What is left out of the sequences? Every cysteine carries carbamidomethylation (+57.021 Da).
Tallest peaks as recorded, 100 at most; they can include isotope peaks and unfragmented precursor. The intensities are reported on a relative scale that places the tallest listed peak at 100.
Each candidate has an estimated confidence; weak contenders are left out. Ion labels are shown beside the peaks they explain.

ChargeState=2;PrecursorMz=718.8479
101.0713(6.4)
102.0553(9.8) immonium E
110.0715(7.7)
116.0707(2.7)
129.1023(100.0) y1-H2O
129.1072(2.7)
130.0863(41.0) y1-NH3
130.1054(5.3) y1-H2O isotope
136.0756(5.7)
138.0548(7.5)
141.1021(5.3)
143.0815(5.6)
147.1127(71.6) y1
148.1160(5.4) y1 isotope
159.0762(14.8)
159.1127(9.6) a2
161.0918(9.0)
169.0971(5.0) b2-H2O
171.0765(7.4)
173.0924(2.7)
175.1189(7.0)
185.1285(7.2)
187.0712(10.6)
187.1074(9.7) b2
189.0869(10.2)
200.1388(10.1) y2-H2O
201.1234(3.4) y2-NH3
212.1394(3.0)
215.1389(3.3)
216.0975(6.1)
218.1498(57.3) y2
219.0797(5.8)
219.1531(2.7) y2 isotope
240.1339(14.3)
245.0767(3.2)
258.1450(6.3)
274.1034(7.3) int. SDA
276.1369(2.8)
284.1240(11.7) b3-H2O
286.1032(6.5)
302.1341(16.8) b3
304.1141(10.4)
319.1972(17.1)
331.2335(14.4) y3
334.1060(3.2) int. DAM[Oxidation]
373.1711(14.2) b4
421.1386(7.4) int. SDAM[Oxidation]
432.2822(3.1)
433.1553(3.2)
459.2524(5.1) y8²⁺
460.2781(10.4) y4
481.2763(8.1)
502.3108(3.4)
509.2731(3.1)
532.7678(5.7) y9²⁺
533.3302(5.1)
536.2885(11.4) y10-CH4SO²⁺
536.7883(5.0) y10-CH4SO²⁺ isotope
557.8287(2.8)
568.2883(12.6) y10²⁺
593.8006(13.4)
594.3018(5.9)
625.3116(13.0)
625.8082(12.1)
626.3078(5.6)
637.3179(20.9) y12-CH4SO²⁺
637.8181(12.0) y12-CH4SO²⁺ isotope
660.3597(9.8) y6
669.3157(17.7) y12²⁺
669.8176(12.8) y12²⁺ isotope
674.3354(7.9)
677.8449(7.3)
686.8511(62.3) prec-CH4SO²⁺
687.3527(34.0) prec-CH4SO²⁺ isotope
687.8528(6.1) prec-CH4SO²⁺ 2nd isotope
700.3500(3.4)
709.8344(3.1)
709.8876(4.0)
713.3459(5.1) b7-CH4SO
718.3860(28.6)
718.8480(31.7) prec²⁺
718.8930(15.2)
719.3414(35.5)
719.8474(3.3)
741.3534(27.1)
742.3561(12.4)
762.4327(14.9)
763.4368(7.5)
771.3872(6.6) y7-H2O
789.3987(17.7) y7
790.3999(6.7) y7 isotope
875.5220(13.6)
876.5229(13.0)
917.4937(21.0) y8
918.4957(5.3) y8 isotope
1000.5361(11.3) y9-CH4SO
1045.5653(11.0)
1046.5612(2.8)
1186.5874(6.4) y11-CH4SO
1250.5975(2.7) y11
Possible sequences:
1. VSDAM[Oxidation]KEAEQ[Deamidated]LAK (prob. 0.99)
PTMs: oxidation on M5 and deamidation on Q10
Chemical formula: C59H101N15O24S
Monoisotopic mass: 1435.6865 Da
Backbone bonds with an ion: 11 of 12
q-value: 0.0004
Species: Coprothermobacter proteolyticus
Neutral mass: 1435.681 Da

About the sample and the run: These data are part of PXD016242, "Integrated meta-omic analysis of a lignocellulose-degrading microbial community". Conditions of this sample: organism: SEM1b microbial consortium (Ruminiclostridium thermocellum, Coprothermobacter proteolyticus, Methanothermobacter thermautotrophicus and others); material: cells from culture; medium: spruce cellulose medium; time: 13 h. The protease used was trypsin. Fragmentation was carried out by HCD, with Q Exactive as the instrument.